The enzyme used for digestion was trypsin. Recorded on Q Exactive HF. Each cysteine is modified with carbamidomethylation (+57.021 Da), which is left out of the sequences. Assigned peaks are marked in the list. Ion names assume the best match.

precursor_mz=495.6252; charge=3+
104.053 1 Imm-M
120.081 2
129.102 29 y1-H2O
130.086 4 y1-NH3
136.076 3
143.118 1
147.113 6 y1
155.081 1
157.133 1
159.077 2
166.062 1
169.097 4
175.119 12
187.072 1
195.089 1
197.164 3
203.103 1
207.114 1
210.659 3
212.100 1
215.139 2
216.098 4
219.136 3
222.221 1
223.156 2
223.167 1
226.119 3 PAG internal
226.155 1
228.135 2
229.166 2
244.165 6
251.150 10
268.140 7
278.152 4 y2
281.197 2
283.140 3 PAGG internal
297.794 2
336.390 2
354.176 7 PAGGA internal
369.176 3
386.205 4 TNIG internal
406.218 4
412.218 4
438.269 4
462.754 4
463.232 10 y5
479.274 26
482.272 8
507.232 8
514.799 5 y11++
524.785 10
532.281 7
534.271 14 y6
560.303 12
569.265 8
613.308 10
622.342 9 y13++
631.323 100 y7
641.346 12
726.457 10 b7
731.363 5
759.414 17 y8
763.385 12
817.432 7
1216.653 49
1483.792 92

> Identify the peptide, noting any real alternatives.
KITNIGVKPAGGAMK
Confidence in the match: almost certain

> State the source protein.
Pherophorin-C1 protein (Q3HTK6), residues 652 to 666 (other genes whose proteins hold it: 1).

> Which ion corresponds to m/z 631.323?
The ion observed at m/z 631.323 is y7. It represents the last 7 residues (PAGGAMK), charge 1+.